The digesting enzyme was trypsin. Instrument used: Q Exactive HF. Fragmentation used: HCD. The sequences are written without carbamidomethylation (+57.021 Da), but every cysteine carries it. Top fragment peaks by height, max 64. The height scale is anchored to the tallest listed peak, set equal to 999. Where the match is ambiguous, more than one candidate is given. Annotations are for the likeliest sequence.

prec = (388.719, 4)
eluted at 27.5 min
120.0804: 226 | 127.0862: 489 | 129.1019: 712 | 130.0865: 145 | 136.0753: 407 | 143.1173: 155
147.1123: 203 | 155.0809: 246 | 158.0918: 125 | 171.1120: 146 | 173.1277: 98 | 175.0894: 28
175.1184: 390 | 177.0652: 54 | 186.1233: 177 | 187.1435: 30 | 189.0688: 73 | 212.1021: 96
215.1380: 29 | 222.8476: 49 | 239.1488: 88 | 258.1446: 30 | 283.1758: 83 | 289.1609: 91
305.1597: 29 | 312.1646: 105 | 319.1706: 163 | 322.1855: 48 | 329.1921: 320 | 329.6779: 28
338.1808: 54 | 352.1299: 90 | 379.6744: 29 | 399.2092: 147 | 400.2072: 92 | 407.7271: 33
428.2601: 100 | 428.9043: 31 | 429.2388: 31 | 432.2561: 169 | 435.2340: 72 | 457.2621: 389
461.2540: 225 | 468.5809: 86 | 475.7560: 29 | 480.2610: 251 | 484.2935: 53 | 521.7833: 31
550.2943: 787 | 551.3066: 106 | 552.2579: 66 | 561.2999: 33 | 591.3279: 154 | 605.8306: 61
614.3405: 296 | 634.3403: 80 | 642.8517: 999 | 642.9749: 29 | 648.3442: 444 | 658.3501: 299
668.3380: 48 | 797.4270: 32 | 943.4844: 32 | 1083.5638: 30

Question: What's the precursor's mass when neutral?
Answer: 1550.847 Da, calculated as (m/z − 1.00728) × 4.

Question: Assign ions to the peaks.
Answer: 175.1184 (y1) | 319.1706 (y3) | 432.2561 (y4) | 561.2999 (y5) | 658.3501 (y6) | 329.6779 (y6++) | 407.7271 (y7++) | 457.2621 (y8++) | 521.7833 (y9++) | 550.2943 (y10++) | 614.3405 (y11++) | 642.8517 (y12++) | 428.9043 (y12+++) | 461.2540 (y13+++) | 480.2610 (y14+++) | 171.1120 (b2) | 158.0918 (y1-NH3) | 797.4270 (y7-NH3) | 605.8306 (y11-NH3++) | 634.3403 (y12-NH3++) | 143.1173 (a2) | 127.0862 (int. GP-CO) | 155.0809 (int. GP) | 186.1233 (int. GK) | 212.1021 (int. GPG) | 258.1446 (int. LGS) | 283.1758 (int. PGK) | 429.2388 (y12+++ isotope)

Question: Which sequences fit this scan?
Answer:
1. LGPGKGEVRPELGSR: 99%

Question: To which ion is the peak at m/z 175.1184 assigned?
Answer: The m/z 175.1184 peak is y1, meaning the last residue (R), charge 1+.

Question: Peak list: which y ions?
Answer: y1, y3, y4, y5, y6, y7, y8, y9, y10, y11, y12, y13 and y14.

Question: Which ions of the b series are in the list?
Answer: b2.